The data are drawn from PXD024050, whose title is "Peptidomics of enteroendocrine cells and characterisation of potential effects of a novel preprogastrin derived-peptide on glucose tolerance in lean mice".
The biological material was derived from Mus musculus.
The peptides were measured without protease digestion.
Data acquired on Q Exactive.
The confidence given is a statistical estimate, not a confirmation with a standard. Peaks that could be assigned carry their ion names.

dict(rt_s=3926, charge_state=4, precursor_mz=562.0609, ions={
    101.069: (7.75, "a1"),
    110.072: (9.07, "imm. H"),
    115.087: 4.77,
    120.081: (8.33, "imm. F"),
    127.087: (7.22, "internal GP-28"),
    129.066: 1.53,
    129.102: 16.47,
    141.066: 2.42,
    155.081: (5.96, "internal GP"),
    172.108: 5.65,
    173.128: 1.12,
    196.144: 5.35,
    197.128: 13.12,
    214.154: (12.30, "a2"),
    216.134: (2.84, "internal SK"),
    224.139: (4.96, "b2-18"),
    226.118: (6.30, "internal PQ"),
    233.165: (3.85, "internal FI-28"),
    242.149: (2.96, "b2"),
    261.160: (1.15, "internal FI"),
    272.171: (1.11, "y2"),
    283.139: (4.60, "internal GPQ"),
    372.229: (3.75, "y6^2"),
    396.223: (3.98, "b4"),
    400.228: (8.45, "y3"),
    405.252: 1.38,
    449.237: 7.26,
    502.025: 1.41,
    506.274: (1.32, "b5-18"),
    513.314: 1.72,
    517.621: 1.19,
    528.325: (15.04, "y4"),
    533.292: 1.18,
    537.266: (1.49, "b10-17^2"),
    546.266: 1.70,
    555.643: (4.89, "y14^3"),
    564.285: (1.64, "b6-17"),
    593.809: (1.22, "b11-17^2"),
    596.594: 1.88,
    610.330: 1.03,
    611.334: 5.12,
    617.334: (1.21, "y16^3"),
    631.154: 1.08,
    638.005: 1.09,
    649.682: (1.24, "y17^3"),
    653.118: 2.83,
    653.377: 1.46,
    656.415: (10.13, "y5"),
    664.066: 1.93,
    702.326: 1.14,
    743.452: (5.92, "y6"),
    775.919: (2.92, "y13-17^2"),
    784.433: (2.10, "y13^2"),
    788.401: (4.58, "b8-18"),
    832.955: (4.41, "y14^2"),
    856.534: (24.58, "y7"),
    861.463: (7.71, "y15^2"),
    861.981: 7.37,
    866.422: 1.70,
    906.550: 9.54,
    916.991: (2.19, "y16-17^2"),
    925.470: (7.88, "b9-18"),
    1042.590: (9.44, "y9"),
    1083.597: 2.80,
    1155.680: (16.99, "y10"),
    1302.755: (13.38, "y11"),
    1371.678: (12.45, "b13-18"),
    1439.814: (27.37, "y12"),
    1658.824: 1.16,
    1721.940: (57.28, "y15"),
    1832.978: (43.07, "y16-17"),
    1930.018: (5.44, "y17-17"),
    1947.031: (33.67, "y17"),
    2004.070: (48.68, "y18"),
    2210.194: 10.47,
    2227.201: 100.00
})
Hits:
1. QLGPQGPQHFIADLSKKQRP (high)
Modifications: none
Monoisotopic mass: 2244.2127 Da
Share of listed intensity explained: 68%
Bonds covered: 16 of 19
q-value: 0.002
Protein match: Gastrin (Gast, P48757)
Species: Mus musculus
Measured neutral mass: 2244.214 Da
Residues the ladder does not order: Q1-L2, A12-D13, R19-P20